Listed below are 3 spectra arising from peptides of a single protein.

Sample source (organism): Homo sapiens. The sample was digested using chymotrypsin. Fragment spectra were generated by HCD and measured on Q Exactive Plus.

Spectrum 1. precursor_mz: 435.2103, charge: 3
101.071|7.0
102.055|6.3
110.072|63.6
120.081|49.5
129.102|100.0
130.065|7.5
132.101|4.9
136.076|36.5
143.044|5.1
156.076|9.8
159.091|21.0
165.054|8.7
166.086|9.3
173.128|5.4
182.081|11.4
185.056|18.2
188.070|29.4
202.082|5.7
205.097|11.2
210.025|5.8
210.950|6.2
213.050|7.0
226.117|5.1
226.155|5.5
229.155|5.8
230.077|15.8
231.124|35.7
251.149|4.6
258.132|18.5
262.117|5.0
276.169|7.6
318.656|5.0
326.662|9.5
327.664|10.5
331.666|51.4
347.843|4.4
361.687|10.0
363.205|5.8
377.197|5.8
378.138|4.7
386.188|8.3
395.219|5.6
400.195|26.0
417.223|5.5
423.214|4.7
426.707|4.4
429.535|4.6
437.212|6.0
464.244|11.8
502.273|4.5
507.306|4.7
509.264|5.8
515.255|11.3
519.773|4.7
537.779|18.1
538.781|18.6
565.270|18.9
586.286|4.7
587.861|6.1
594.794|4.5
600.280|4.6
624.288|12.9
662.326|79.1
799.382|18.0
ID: DNFKHPQRDF
Reliability: 0.99
Explained peaks: Imm-Q (101.07), Imm-H (110.07), Imm-F (120.08), y1 (166.09), a2 (202.08), b2-NH3 (213.05), internal PQ (226.12), b2 (230.08), internal NF (262.12), internal FK (276.17), y5 2+ (331.67), y6 2+ (400.20), parent-NH3 3+ (429.54), y3 (437.21), y7 2+ (464.24), y8 2+ (537.78), y4 (565.27), y9-NH3 2+ (586.29), y9 2+ (594.79), b5-H2O (624.29), y5 (662.33), y6 (799.38)

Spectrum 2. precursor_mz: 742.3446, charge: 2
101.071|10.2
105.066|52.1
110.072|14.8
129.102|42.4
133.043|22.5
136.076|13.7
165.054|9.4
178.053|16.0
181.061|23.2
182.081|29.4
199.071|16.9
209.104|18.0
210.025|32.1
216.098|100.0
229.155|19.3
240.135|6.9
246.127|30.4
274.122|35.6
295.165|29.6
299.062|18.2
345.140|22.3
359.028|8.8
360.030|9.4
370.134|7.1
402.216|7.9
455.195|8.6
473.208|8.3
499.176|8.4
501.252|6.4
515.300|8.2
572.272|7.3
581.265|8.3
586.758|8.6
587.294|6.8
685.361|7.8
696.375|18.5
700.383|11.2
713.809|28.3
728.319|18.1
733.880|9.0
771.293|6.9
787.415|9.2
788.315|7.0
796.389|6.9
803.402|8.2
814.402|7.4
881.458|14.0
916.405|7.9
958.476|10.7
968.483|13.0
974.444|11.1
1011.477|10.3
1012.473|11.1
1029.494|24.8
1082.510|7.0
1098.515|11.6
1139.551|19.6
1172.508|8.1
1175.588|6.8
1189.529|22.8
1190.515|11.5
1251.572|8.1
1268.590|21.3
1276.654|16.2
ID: SQEGNSGQKLC(+57.02)IY
Reliability: 0.99
Explained peaks: Imm-Q (101.07), Imm-C(cam) (133.04), Imm-Y (136.08), y1 (182.08), b2-NH3 (199.07), b2 (216.10), internal LC(+57.02)-CO (246.13), internal LC(+57.02) (274.12), y2 (295.17), b3 (345.14), internal KLC(+57.02) (402.22), y3 (455.20), b5-NH3 (499.18), internal KLC(+57.02)I (515.30), b11-NH3 2+ (586.76), y5 (696.38), b8-NH3 (771.29), b8 (788.32), y7 (881.46), b9 (916.41), y8 (968.48), b10-H2O (1011.48), b10-NH3 (1012.47), b10 (1029.49), y10 (1139.55), b11-NH3 (1172.51), b11 (1189.53), y11-NH3 (1251.57), y11 (1268.59)

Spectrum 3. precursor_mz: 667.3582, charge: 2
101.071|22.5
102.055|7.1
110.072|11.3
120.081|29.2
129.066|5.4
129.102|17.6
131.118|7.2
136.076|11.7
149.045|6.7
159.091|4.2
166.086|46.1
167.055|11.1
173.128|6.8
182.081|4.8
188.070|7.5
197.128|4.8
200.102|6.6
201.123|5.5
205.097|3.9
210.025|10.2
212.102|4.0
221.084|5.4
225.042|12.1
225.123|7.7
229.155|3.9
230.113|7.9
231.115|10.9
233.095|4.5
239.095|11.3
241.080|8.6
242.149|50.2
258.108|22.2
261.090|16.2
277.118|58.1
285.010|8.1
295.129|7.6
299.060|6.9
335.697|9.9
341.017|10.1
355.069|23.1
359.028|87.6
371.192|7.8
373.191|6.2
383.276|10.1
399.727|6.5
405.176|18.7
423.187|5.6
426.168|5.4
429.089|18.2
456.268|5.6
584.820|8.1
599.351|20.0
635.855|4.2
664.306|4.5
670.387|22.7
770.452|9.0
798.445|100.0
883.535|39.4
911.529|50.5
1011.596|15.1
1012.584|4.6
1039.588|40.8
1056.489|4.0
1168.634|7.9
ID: RLISEAQIQEF
Reliability: 0.99
Explained peaks: Imm-Q (101.07), Imm-E (102.06), Imm-F (120.08), y1 (166.09), internal IS-CO (173.13), internal AQ (200.10), internal IS (201.12), internal QE-CO (230.11), internal QI (242.15), internal QE (258.11), y2-H2O (277.12), y2 (295.13), b6 2+ (335.70), internal IQE (371.19), b3 (383.28), b7 2+ (399.73), y3-H2O (405.18), y3 (423.19), b8 2+ (456.27), b10 2+ (584.82), b5 (599.35), b6 (670.39), a7 (770.45), b7 (798.45), a8 (883.54), b8 (911.53), a9 (1011.60), b9 (1039.59), b10 (1168.63)

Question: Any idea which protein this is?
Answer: RNA-binding protein 12B (RBM12B, Q8IXT5).

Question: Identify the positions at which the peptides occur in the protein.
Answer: SQEGNSGQKLCIY (391-403), RLISEAQIQEF (473-483), DNFKHPQRDF (538-547).

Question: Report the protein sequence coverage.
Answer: The protein has 1001 residues and they cover 34 of them (3%).